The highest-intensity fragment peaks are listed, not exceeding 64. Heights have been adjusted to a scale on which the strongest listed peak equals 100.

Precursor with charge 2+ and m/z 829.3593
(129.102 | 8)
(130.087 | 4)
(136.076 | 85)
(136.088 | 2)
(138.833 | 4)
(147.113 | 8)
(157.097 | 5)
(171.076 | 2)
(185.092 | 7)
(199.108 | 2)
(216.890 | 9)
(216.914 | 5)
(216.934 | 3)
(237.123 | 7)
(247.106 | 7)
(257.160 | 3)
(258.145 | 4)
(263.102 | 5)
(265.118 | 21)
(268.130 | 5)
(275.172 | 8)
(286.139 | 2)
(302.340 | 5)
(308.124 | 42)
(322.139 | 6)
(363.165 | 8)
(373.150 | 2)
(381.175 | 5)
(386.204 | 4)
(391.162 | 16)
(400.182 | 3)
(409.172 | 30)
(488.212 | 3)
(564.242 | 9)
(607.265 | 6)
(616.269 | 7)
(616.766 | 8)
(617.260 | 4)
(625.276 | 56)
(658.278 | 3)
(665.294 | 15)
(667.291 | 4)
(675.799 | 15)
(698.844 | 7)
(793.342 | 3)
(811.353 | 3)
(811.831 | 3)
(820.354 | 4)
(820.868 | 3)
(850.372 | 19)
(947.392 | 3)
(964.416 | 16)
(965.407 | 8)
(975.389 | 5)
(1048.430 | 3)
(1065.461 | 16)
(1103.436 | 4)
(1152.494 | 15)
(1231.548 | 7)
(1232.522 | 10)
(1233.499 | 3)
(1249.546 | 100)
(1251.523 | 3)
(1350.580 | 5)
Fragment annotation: 1249.546 y11, 136.076 imm(Y), 625.276 y11^2, 308.124 b3, 409.172 b4, 265.118 internal YT, 850.372 y7, 391.162 b4-H2O, 1065.461 y9, 964.416 y8, 1152.494 y10, 675.799 y12^2, 665.294 y5, 1232.522 y11-NH3, 564.242 y4, 129.102 y1-H2O, 616.766 y11-NH3^2, 147.113 y1, 275.172 y2, 247.106 internal YT-H2O, 185.092 internal PS, 237.123 internal YT-CO, 1231.548 y11-H2O, 616.269 y11-H2O^2, 322.139 internal GYT, 381.175 a4, 157.097 internal PS-CO, 1350.580 y12, 268.130 internal TPS-H2O, 258.145 y2-NH3, 820.354 prec-H2O^2, 667.291 y12-NH3^2, 386.204 y3-H2O, 130.087 y1-NH3, 947.392 y8-NH3, 400.182 internal PSTN, 793.342 y6, 257.160 y2-H2O, 1048.430 y9-NH3, 488.212 b5-H2O, 199.108 internal TP, 286.139 internal TPS
Top hit: SGYTPSTNGQTC(cam)EQK
Match confidence: 99%
Elemental formula: C66H104N20O28S | Theoretical neutral mass: 1656.7050 Da | Mass error: -0.6 ppm | Explained intensity: 86% | Measured neutral mass: 1656.704 Da

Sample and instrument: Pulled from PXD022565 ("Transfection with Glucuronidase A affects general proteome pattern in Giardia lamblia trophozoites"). The sample was obtained from Giardia duodenalis assemblage B. The study tests how stable transfection with a plasmid expressing a foreign gene (E. coli glucuronidase A, GusA, with a puromycin resistance marker) changes the whole proteome of Giardia lamblia WBC6 trophozoites. Untransfected and GusA-transfected trophozoites were compared by label-free shotgun proteomics with three biological replicates each and three repeat injections. Recorded for this sample: strain: WBC6; material: trophozoites; genotype: wild type (untransfected); medium: modified TYI-S-33. Enzymatic digestion was performed using trypsin. The peptide ions were fragmented by HCD; the mass spectrometer was Q Exactive HF.